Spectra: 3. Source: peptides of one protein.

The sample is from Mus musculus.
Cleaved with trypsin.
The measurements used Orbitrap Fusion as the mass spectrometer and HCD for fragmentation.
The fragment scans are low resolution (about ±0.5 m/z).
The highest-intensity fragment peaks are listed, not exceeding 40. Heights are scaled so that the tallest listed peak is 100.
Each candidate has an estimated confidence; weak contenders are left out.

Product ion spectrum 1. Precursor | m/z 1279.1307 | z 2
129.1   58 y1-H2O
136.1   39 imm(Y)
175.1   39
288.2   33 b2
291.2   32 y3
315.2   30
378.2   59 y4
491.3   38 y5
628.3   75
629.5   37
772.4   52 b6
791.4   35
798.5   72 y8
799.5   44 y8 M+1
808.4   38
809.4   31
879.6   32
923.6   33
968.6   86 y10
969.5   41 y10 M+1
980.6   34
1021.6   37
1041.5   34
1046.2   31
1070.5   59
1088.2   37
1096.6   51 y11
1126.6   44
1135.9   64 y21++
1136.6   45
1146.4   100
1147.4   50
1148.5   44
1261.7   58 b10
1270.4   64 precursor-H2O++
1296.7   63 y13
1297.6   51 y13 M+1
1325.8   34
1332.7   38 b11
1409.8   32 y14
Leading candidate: WTKEQVCSWLAEQGLGSYLSSGK
Conf.: 0.90

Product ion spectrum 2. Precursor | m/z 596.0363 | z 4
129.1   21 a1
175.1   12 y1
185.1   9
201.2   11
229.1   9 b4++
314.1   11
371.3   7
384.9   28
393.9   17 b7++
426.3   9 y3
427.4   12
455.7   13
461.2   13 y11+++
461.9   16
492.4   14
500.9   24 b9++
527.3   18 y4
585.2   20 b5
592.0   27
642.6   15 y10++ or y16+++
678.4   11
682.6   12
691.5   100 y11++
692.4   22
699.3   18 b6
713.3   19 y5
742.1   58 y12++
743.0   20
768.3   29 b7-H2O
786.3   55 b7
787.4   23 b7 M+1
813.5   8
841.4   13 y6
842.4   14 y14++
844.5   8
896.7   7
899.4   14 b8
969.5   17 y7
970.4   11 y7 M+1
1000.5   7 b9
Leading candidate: RPSDENSITPSEVQQWTNHR
Conf.: 0.99

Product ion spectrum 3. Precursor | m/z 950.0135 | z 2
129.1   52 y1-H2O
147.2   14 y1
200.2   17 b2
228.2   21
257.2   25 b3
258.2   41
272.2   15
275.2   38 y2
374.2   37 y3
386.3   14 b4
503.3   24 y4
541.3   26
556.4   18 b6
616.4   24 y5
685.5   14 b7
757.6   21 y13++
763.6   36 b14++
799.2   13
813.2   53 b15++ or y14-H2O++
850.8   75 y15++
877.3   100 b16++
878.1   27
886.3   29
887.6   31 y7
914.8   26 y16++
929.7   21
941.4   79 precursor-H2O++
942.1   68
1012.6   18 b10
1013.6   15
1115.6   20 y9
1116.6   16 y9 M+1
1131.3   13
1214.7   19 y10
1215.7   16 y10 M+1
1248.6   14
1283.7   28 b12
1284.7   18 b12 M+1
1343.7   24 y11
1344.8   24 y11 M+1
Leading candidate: AKGEGIEVLDRDIEVQK
Conf.: 0.99

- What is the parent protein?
  Liprin-beta-1 (Ppfibp1, Q8C8U0).

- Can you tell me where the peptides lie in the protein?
  AKGEGIEVLDRDIEVQK (260-276), WTKEQVCSWLAEQGLGSYLSSGK (606-628), RPSDENSITPSEVQQWTNHR (751-770).

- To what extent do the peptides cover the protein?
  That is 60 of 969 residues, so 6%.